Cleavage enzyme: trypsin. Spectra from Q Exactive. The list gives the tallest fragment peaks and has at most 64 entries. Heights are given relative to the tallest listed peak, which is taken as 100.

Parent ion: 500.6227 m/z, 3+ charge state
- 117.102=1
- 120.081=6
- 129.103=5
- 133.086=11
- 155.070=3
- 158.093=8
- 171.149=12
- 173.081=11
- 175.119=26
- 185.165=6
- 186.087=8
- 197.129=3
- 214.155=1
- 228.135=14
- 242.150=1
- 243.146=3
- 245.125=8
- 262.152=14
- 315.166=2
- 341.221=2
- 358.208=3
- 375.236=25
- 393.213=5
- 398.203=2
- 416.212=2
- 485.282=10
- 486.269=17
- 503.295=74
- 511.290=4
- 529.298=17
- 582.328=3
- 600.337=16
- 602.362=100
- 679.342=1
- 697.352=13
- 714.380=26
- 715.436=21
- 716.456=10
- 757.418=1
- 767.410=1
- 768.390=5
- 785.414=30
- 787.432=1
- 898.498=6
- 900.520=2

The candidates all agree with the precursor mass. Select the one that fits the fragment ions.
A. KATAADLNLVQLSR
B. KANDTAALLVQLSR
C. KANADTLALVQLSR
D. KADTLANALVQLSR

It's D: KADTLANALVQLSR. b and y ions matched in the spectrum: 11 for A, 9 for B, 10 for C and 15 for D.

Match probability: 99%
Peak annotations: 175.119 = y1, 262.152 = y2, 375.236 = y3, 503.295 = y4, 602.362 = y5, 715.436 = y6, 900.520 = y8, 315.166 = b3, 416.212 = b4, 529.298 = b5, 600.337 = b6, 714.380 = b7, 785.414 = b8, 393.213 = b8^2, 898.498 = b9, 158.093 = y1-17, 245.125 = y2-17, 358.208 = y3-17, 485.282 = y4-18, 486.269 = y4-17, 243.146 = y4-18^2, 398.203 = b4-18, 511.290 = b5-18, 582.328 = b6-18, 697.352 = b7-17, 767.410 = b8-18, 768.390 = b8-17, 757.418 = a8, 186.087 = int(AN), 214.155 = int(QL-28), 228.135 = int(VQ), 242.150 = int(QL), 341.221 = int(LVQ)